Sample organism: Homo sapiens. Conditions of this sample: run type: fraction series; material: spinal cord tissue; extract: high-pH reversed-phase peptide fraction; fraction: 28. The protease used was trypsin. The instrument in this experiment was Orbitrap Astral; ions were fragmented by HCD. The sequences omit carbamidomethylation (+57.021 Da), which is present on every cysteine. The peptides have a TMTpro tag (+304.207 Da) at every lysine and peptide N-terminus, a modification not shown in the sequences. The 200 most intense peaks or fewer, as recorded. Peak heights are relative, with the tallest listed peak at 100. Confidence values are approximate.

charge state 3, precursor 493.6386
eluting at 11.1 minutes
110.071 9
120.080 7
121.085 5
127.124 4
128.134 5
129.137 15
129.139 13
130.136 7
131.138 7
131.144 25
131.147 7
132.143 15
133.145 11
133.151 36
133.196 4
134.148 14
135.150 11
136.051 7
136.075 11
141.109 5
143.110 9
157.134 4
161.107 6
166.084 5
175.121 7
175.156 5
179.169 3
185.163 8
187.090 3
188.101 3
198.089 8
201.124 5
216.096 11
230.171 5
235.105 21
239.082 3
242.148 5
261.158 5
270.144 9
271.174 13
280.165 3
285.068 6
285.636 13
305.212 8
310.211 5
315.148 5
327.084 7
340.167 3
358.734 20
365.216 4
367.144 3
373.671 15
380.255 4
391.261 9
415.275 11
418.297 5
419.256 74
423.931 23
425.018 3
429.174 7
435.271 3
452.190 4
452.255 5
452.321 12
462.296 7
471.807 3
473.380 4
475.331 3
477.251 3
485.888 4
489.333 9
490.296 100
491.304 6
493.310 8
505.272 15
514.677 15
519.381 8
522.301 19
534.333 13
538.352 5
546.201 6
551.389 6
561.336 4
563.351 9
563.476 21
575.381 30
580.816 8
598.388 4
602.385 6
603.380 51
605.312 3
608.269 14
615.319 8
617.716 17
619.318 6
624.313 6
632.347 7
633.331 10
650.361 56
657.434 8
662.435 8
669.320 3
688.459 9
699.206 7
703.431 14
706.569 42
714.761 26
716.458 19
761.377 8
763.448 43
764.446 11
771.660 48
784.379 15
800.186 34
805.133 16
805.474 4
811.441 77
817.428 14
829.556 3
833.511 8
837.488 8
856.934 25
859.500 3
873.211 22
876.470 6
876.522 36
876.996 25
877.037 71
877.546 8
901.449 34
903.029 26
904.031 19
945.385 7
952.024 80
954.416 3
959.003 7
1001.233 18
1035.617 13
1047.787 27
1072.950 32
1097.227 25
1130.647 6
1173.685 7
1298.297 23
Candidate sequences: {"NAIIIQSFIR": "99%"}
Mods: only the fixed ones | Chemical formula: C62[13C]7H116N16[15N]2O17 | Matched intensity: 35% | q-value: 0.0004 | From protein: Ubiquitin-protein ligase E3C (UBE3C, Q15386) | Residues: 48-57 | Measured neutral mass: 1477.894 Da | Residues the ladder does not order: F8-I9
Peaks accounted for: 120.080 (F immonium) | 127.124 (reporter ion) | 128.134 (reporter ion) | 129.137 (reporter ion) | 129.139 (reporter ion) | 130.136 (reporter ion) | 131.138 (reporter ion) | 131.144 (reporter ion) | 131.147 (reporter ion) | 132.143 (reporter ion) | 133.145 (reporter ion) | 133.151 (reporter ion) | 134.148 (reporter ion) | 135.150 (reporter ion) | 175.121 (y1) | 271.174 (y2-NH3) | 305.212 (whole tag) | 391.261 (a1) | 419.256 (b1) | 435.271 (y3) | 462.296 (a2) | 490.296 (b2) | 491.304 (b2+i) | 505.272 (y4-NH3) | 522.301 (y4) | 575.381 (a3) | 603.380 (b3) | 632.347 (y5-H2O) | 633.331 (y5-NH3) | 650.361 (y5) | 716.458 (b4) | 763.448 (y6) | 764.446 (y6+i) | 829.556 (b5) | 859.500 (y7-NH3) | 876.522 (y7) | 1173.685 (b8-H2O)